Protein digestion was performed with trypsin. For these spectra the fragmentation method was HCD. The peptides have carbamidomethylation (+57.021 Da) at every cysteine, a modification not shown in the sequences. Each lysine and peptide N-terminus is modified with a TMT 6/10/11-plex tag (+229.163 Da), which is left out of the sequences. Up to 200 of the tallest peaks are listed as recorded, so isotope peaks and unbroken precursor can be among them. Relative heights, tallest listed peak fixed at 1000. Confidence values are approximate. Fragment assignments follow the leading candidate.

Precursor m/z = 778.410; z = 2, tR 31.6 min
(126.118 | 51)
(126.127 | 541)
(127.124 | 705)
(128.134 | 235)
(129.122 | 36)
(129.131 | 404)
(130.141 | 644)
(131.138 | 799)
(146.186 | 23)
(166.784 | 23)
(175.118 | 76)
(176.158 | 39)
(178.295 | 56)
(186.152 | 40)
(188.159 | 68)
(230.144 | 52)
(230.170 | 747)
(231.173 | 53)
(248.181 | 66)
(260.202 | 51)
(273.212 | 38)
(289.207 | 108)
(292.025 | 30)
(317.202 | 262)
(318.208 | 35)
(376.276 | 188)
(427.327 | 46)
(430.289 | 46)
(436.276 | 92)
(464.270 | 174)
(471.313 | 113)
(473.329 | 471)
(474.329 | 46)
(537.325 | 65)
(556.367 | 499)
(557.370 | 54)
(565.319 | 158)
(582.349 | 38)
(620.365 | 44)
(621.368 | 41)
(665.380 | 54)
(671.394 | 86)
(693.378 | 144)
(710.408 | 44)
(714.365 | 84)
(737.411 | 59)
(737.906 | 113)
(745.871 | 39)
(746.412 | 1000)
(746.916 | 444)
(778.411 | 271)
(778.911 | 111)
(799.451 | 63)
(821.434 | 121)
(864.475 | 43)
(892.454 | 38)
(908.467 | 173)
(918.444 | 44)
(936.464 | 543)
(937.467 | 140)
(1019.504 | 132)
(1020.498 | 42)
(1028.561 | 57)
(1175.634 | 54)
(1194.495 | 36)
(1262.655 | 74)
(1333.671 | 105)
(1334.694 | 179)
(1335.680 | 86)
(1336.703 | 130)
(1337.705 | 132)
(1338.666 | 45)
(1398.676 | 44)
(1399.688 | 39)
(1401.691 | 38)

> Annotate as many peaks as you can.
y1 +K at 376.276, y2 +P at 473.329, y3 +M(ox) at 620.365, b1 +S at 317.202, b2 +F at 464.270, b3 +T at 565.319, b4 +Q at 693.378, b5 +Q at 821.434, b6 +D at 936.464, y3-CH4SO at 556.367, y4-CH4SO at 671.394, y5-CH4SO at 799.451, y7-CH4SO at 1028.561, b6-H2O at 918.444, b7-CH4SO at 1019.504, a1 at 289.207, a2 at 436.276, a3 at 537.325, a4 at 665.380, a6 at 908.467, prec-CH4SO++ at 746.412, prec++ at 778.411, whole tag at 230.170, reporter ion at 126.118, reporter ion at 126.127, reporter ion at 127.124, reporter ion at 128.134, reporter ion at 129.131, reporter ion at 130.141, reporter ion at 131.138, whole tag 13C at 231.173, b1 13C at 318.208, y2 13C at 474.329, y3-CH4SO 13C at 557.370, prec-CH4SO++ 13C at 746.916, prec++ 13C at 778.911, b6 13C at 937.467, b7-CH4SO 13C at 1020.498

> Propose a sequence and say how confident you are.
SFTQQDM(ox)PK (very high)

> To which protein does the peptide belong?
Sentrin-specific protease 3 (SENP3, Q9H4L4, Homo sapiens), residues 550 to 558 (other genes whose proteins hold it: 1).

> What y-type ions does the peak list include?
y1, y2 and y3.

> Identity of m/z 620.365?
The signal at m/z 620.365 is annotated y3: the last 3 residues (MPK), charge 1+.